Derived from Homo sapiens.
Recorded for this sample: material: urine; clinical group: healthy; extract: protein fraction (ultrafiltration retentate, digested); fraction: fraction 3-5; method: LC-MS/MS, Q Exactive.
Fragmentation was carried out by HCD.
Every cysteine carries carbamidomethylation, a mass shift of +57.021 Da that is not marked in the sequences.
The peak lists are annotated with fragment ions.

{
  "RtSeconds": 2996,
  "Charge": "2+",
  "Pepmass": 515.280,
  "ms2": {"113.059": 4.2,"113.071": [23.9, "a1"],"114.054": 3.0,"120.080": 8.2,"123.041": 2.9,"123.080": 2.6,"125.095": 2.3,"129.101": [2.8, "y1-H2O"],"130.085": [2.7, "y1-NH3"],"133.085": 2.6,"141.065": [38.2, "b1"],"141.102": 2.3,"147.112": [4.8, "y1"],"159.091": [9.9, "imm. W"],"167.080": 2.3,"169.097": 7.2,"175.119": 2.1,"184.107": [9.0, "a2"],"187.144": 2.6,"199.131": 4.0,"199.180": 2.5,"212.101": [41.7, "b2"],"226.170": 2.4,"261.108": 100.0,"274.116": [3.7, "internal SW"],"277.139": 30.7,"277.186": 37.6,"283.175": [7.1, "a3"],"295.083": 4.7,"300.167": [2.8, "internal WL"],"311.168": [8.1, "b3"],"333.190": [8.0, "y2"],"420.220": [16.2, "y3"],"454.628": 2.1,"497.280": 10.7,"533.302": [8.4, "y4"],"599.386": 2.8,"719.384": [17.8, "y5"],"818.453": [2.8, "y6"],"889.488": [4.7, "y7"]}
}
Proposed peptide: [Carbamyl]-PAVWLSWK, 99%
Mods: carbamylation on the N-terminus
Intensity explained: 47%
Bond coverage: 7 of 7
From protein: Roundabout homolog 4 (ROBO4, Q8WZ75)
Species: Homo sapiens
Precursor neutral mass: 1028.545 Da